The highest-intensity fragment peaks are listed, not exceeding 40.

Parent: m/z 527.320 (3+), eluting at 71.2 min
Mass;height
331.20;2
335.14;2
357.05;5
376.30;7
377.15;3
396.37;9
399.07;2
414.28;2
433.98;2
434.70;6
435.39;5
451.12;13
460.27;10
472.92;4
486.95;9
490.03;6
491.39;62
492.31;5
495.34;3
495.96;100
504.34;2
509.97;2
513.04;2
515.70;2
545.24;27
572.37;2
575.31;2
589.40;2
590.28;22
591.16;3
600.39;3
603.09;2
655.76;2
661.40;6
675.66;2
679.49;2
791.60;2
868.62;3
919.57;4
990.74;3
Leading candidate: [TMT6plex]-FLTLSQAVDK[TMT6plex]
Chance of being right: 99%
Calculated monoisotopic mass: 1578.9387 Da; Matched intensity: 82%; Bonds covered: 6 of 9; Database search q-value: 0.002; Species: Mus musculus; Neutral mass: 1578.938 Da; Termini: one end was not made by the enzyme; Residues the ladder does not order: F1-T3, L4-S5
Peak assignments:
495.96	b7^2
491.39	y2
545.24	b8^2
590.28	y3
451.12	b6-H2O^2
460.27	b6^2
486.95	b7-H2O^2 or y7-NH3^2
396.37	b5^2
376.30	y1
661.40	y4
492.31	y2 isotope
919.57	b6
990.74	b7
495.34	y7^2
591.16	y3 isotope
331.20	y4^2
572.37	y3-H2O

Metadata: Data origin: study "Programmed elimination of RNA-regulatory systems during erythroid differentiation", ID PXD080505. Species listed for the study: Homo sapiens and Mus musculus. The study asks how the CTLH (GID) ubiquitin ligase complex, directed by YPEL5, eliminates RNA-regulatory proteins during late erythropoiesis. These runs are the 12 basic reversed-phase fractions of one TMT-multiplexed proteomics experiment on sorted blood reticulocytes, apparently comparing mice deficient in UBE2H or MAEA (CTLH pathway components) with controls. Recorded for this sample: material: sorted blood reticulocytes; method: TMT multiplexed, SPS-MS3 with FAIMS; fraction: BPRP fraction 07. Digestion of the proteins employed trypsin. Fragmentation by CID. The fragment scans are low resolution (about ±0.5 m/z).